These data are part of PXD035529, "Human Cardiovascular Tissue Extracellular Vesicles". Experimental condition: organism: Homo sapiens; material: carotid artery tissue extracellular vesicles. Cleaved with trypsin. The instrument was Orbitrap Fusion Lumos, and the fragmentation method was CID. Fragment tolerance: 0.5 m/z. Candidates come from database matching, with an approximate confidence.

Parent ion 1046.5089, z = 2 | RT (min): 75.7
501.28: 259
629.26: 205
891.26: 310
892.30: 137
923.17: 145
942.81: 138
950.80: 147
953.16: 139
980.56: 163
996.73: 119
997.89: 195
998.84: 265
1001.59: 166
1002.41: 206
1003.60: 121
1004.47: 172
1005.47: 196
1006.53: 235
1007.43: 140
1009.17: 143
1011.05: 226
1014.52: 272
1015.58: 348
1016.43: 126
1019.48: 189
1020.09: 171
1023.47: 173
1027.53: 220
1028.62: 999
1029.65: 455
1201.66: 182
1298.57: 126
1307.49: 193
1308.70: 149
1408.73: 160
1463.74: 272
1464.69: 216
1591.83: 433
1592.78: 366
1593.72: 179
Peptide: VTELQLTSSELDFQPQQE, fairly confident
Modifications: none
Formula: C90H142N22O35
Intensity explained: 33%
Protein match: Phospholipid transfer protein (PLTP, P55058)
Position in protein: 70-87
Protein's organism: Homo sapiens
Order taken from the database: V1-L6, S8-E10, D12-F13, P15-E18
Ions assigned:
  501.28 y4
  629.26 y5
  891.26 y7
  1004.47 y8
  1307.49 y11
  1408.73 y12
  1201.66 b11
  1463.74 b13
  1591.83 b14
  1298.57 b12-H2O
  892.30 y7 iso1
  1464.69 b13 iso1
  1592.78 b14 iso1